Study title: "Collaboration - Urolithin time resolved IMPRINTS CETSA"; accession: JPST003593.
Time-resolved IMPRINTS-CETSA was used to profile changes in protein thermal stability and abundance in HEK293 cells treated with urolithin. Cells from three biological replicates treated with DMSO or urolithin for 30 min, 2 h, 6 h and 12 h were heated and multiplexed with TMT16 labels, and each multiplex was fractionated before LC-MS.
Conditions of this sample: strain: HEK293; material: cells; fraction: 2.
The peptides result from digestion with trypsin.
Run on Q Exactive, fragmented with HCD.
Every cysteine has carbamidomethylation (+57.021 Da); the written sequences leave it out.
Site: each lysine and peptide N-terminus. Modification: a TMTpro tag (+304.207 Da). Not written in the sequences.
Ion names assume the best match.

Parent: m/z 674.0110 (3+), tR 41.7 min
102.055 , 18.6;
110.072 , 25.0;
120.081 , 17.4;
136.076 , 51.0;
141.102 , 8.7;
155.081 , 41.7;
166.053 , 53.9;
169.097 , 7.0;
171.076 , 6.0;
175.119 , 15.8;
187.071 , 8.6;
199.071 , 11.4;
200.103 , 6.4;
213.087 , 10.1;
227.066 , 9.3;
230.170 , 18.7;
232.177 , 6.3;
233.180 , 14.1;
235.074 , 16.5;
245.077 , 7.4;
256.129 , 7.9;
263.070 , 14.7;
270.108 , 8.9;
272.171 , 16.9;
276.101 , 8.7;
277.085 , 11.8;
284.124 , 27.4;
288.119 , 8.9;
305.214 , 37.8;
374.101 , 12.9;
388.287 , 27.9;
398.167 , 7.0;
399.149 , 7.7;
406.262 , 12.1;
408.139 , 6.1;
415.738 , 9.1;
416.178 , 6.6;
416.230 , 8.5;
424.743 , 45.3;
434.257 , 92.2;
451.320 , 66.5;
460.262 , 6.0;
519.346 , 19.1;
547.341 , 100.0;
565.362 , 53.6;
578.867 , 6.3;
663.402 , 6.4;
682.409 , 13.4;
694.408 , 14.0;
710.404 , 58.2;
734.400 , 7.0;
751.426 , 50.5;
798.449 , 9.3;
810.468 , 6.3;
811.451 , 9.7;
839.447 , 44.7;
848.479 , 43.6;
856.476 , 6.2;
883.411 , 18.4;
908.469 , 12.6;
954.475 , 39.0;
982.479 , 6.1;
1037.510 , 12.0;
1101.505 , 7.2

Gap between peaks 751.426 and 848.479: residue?
A gap of 97.053 fits proline (P), residue mass 97.053.

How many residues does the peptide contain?
Number of residues: 12.

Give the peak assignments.
mz,ion
102.06,immonium E
136.08,immonium Y
141.10,int AP-CO
155.08,int PG
169.10,int AP
187.07,int GE
227.07,int EN(deam)-H2O
235.07,int N(deam)M(ox)-CO
245.08,int EN(deam)
263.07,int N(deam)M(ox)
284.12,int PGE
305.21,cleaved tag
398.17,int PGEN
406.26,a1
408.14,int YEN(deam)
415.74,y5-H2O++
416.23,y5-NH3++
424.74,y5++
434.26,b1
451.32,y1
460.26,y6++
519.35,a2
547.34,b2
565.36,y2
682.41,a3
694.41,y3
710.40,b3
734.40,y4-NH3
751.43,y4
811.45,a4
839.45,b4
848.48,y5
954.48,b5
1037.51,b6-CH4SO
1101.51,b6

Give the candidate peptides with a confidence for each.
  EIYEN(deam)M(ox)APGENK (prob. 99%)

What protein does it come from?
26S proteasome non-ATPase regulatory subunit 2 (PSMD2, Q13200), residues 108 to 119.

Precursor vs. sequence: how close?
The deviation from the calculated m/z of 674.0111 is -0.2 ppm.

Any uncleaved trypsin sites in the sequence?
No.

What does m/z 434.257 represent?
m/z 434.257 is identified as b1, representing the first residue (E), charge 1+.